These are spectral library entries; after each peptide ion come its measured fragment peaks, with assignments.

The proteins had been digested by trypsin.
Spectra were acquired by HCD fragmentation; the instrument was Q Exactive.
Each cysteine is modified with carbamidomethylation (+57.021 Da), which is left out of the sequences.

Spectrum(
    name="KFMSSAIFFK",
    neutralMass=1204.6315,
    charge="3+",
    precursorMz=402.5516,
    peaks=[(84.0444, 9), (84.0810, 44, "K-NH3 immonium"), (86.0967, 100, "L/I immonium"), (87.0556, 2), (91.0575, 2), (97.0287, 2), (101.0713, 5), (101.1078, 2, "a(1)"), (102.0553, 3), (103.0396, 2), (104.0530, 3, "M immonium"), (109.0289, 4), (120.0812, 46, "F immonium"), (129.0667, 3), (129.1026, 30, "y(1)-H2O"), (130.0868, 18, "y(1)-NH3"), (131.0817, 2, "internal-SA-CO"), (132.0659, 2), (132.1023, 2), (136.0763, 11), (139.0504, 2), (141.0661, 2, "internal-SA-H2O"), (143.1181, 3), (147.1132, 36, "y(1)"), (149.0457, 3), (153.1022, 6), (155.1192, 3), (157.0140, 2), (157.1339, 9, "internal-AI-CO"), (159.0772, 2, "internal-SA"), (167.0560, 7), (171.0658, 2), (171.1131, 3), (173.1293, 5), (175.1199, 4), (183.0658, 2), (185.0806, 2), (185.1293, 4, "internal-AI"), (197.1292, 2), (201.0751, 2), (201.1243, 2), (203.1192, 1), (215.1229, 2), (219.0805, 2, "internal-MS"), (221.0851, 4), (221.1288, 2, "y(3)++"), (225.0433, 16), (231.1501, 3), (233.1657, 7, "internal-IF-CO"), (235.1453, 3), (239.0953, 19), (249.1599, 5), (251.1214, 2), (258.1626, 1, "b(2)-H2O"), (260.1975, 3), (261.1612, 5, "internal-IF"), (264.1333, 1), (267.1503, 16, "y(7)+++"), (276.1716, 8, "b(2)"), (288.2040, 2), (294.1817, 30, "y(2)"), (295.1041, 20), (295.1447, 4, "internal-FF"), (296.1038, 6), (299.0620, 7), (299.1727, 1), (302.1851, 2), (313.1142, 4), (317.2002, 2), (319.2137, 6), (332.1970, 2, "internal-AIF"), (342.2396, 2), (345.1914, 1), (359.1387, 2), (359.2426, 1), (372.1754, 1), (389.2022, 3, "b(3)-H2O"), (407.2128, 4, "b(3)"), (435.2747, 2), (441.2504, 32, "y(3)"), (446.2557, 1), (458.2255, 2), (476.2335, 7, "b(4)-H2O"), (494.2427, 2, "b(4)"), (534.2943, 2), (545.2562, 3), (551.3166, 2), (554.3348, 10, "y(4)"), (563.2629, 5, "b(5)-H2O"), (581.2767, 4, "b(5)"), (619.7904, 2), (624.3220, 2, "a(6)"), (625.3707, 3, "y(5)"), (626.3657, 2), (634.3015, 4, "b(6)-H2O"), (652.3128, 8, "b(6)"), (683.3882, 3), (731.4519, 2), (835.0247, 2), (846.4385, 1)]
)
Match confidence: 99%

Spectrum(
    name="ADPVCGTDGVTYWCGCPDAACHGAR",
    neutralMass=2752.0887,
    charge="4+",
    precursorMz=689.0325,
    peaks=[(197.1295, 10), (213.0879, 10), (215.1398, 16), (218.0602, 20), (231.1719, 13), (237.1246, 12), (240.0993, 34), (243.1352, 10), (252.0991, 11), (269.1230, 8), (270.1454, 20), (280.0944, 8), (284.1247, 13, "b(3)"), (301.1880, 19), (303.1802, 9, "y(3)"), (311.1374, 9), (328.6710, 13), (337.1870, 9), (349.1530, 11), (350.1508, 8), (355.1620, 10, "internal-PDAA"), (378.0896, 28, "internal-CGC"), (380.1583, 17), (384.1878, 13), (392.7028, 40), (398.1648, 24), (398.2405, 92), (419.7131, 12), (427.2208, 10), (428.2205, 81), (440.2387, 14, "y(4)"), (454.2189, 9), (457.7392, 12), (462.7318, 21), (471.7371, 34), (477.7188, 38, "y(9)++"), (487.2661, 32), (493.2393, 28), (504.2557, 12), (511.2531, 20), (513.2563, 9), (519.2598, 10), (519.7583, 11), (528.2787, 16), (530.2471, 12), (538.7616, 17), (539.2568, 26), (547.7700, 33), (548.2646, 21), (554.3439, 9), (557.7299, 10, "y(10)++"), (586.2451, 17, "y(11)++"), (588.3102, 19), (600.2707, 16, "y(5)"), (608.3843, 12), (630.2606, 16, "internal-PVCGTD"), (639.3124, 9), (656.3380, 15), (666.2547, 27, "y(12)++"), (671.3115, 19, "y(6)"), (701.3970, 20), (719.3531, 14), (742.3503, 32, "y(7)"), (750.7842, 15, "y(13)-NH3++"), (759.3001, 17, "y(13)++"), (766.3825, 13), (767.3762, 19), (771.3602, 13), (776.3718, 32), (795.4077, 16), (830.4483, 25), (831.4388, 9), (837.4193, 15), (838.4100, 44), (840.8298, 12, "y(14)++"), (847.4441, 14), (852.9198, 11), (855.4326, 19), (857.3898, 9), (873.3468, 17, "b(9)"), (875.4575, 27), (876.4331, 18), (878.9152, 12), (912.4225, 10), (924.4689, 14), (925.4424, 13), (935.4497, 9), (936.4144, 8, "y(9)-H2O"), (954.4250, 100, "y(9)"), (969.4814, 10), (1021.4815, 9), (1022.4708, 9), (1027.5106, 9), (1038.5042, 15), (1094.5293, 21), (1112.5217, 10), (1149.5449, 9), (1171.4788, 22, "y(11)"), (1173.5020, 8), (1332.5094, 8)]
)
Match confidence: 99%

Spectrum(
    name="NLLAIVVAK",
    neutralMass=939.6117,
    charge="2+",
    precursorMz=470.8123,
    peaks=[(69.0701, 2), (70.0654, 13), (72.0810, 26, "V immonium"), (74.0602, 3), (81.3875, 1), (84.0447, 8), (84.0811, 10, "K-NH3 immonium"), (86.0967, 100, "L/I immonium"), (87.0556, 9, "a(1)"), (88.0396, 16), (90.0552, 7), (100.1624, 1), (101.0713, 4), (102.0551, 5), (110.0717, 2), (115.0505, 7), (120.0813, 16), (129.0667, 2), (129.1023, 11, "y(1)-H2O"), (130.0868, 4, "y(1)-NH3"), (136.0761, 5), (138.0921, 2), (140.0706, 1), (141.1027, 4), (143.1182, 3), (147.1131, 7, "y(1)"), (155.1183, 8), (157.1340, 5, "internal-LA-CO"), (159.0768, 2), (166.0533, 6), (173.0940, 2), (175.1194, 1), (183.1132, 15), (185.0556, 2), (185.1294, 9, "internal-LA"), (189.0874, 2), (197.1297, 2), (199.1451, 1, "internal-VV"), (199.1812, 3), (200.1400, 64, "a(2)"), (201.1239, 4, "y(2)-NH3"), (203.1406, 2), (210.7640, 1), (215.1402, 2), (218.1507, 9, "y(2)"), (228.1352, 17, "b(2)"), (229.1192, 2), (231.0632, 2), (235.0755, 2), (235.1087, 2), (246.1274, 2), (253.0854, 5), (264.5634, 1), (274.1021, 2), (282.1821, 3), (284.1969, 9, "internal-AIV"), (298.2136, 5, "internal-LLA"), (312.2281, 2, "internal-IVV"), (317.1111, 2), (317.2185, 7, "y(3)"), (323.2090, 2, "b(3)-H2O"), (324.1927, 2, "b(3)-NH3"), (341.2191, 9, "b(3)"), (345.1400, 2), (369.2878, 2), (383.2662, 5, "internal-AIVV"), (397.2819, 6, "internal-LAIV"), (405.1479, 2), (416.2880, 6, "y(4)"), (418.7869, 2), (434.1544, 2), (454.3007, 3), (496.3479, 3), (529.3716, 5, "y(5)"), (560.2917, 1), (567.3847, 2), (600.4113, 13, "y(6)"), (713.4924, 11, "y(7)"), (836.5609, 2)]
)
Match confidence: 99%

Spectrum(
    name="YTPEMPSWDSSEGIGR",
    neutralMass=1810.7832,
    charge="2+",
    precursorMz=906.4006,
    peaks=[(126.0551, 9), (129.1023, 7), (130.0650, 6), (136.0757, 19, "Y immonium"), (138.0550, 15), (143.1177, 4), (147.0439, 4), (147.0761, 6), (147.1126, 4), (157.0969, 4), (159.0915, 13, "W immonium"), (168.0656, 10), (171.1126, 4), (175.0390, 19), (175.1191, 7, "y(1)"), (183.1492, 8), (185.0919, 5), (185.1282, 4), (186.0753, 4), (186.0899, 6), (187.1443, 5), (191.1428, 4), (192.1022, 7), (199.1078, 17), (200.1393, 5), (201.1234, 10), (203.1030, 5), (204.0868, 30), (207.0652, 68), (211.1443, 9), (215.1389, 8), (217.0816, 4), (227.1026, 74), (228.1342, 4, "internal-GIG"), (229.1178, 5), (232.1405, 5, "y(2)"), (235.1073, 9), (237.1219, 8, "a(2)"), (242.1498, 11), (243.1343, 4), (244.1299, 8), (245.1111, 6), (249.1238, 5), (265.1180, 6, "b(2)"), (275.0545, 7), (277.1186, 4), (279.1700, 7), (287.0548, 4), (298.1397, 7), (301.1283, 4), (315.1319, 5), (322.1548, 4), (325.1061, 4), (328.1502, 4, "internal-TPE"), (350.1501, 13), (355.2350, 7), (358.1429, 23, "internal-PEM"), (383.1129, 34), (402.2450, 8, "y(4)"), (411.1077, 13), (411.2242, 5), (414.2155, 5), (439.1643, 7), (446.2077, 6), (491.2087, 5, "b(4)"), (497.2487, 5), (531.2955, 4, "y(5)"), (559.2983, 7), (574.2540, 4), (575.2472, 7), (586.2970, 4), (595.7743, 14, "y(11)++"), (603.3140, 4), (657.2939, 6), (660.8403, 6), (661.2872, 10, "y(12)++"), (687.3367, 9, "y(7)-H2O"), (688.3397, 19), (705.3543, 19, "y(7)"), (751.3297, 7), (773.4269, 4), (774.3363, 11, "y(14)++"), (793.3763, 4), (801.4263, 9), (805.9247, 5), (820.3785, 12, "y(8)"), (860.4653, 16), (916.4403, 22), (995.4940, 4), (1006.4576, 8, "y(9)"), (1023.5027, 4), (1093.4955, 12, "y(10)"), (1158.5619, 4), (1173.5350, 4), (1190.5438, 100, "y(11)"), (1206.5537, 5), (1228.6473, 6), (1321.5862, 17, "y(12)"), (1450.6334, 4, "y(13)"), (1547.6859, 11, "y(14)")]
)
Match confidence: 99%

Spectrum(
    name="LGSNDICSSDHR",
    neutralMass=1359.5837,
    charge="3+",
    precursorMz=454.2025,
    peaks=[(111.0745, 7), (117.0659, 8, "internal-GS-CO"), (120.0807, 19), (123.0340, 9), (127.8644, 7), (129.1024, 15), (133.0427, 30, "C(cam) immonium"), (136.0758, 9), (143.1180, 15, "a(2)"), (145.0600, 8, "internal-GS"), (147.1135, 9), (171.1124, 25, "b(2)"), (175.1188, 30, "y(1)"), (202.0822, 16, "internal-SN"), (230.0768, 14, "internal-ND"), (260.0129, 8), (294.4518, 7), (312.1780, 100, "y(2)"), (317.1085, 17, "internal-SND"), (338.5391, 8), (356.1174, 14), (374.1305, 25, "internal-GSND"), (442.1956, 13), (459.2198, 8, "a(5)"), (487.2102, 10, "b(5)"), (514.2331, 21, "y(4)"), (575.2000, 8), (595.7435, 8, "y(10)++"), (601.2692, 39, "y(5)"), (615.7513, 12, "y(11)-NH3++"), (704.7000, 9), (761.2996, 60, "y(6)"), (874.3818, 13, "y(7)")]
)
Match confidence: 99%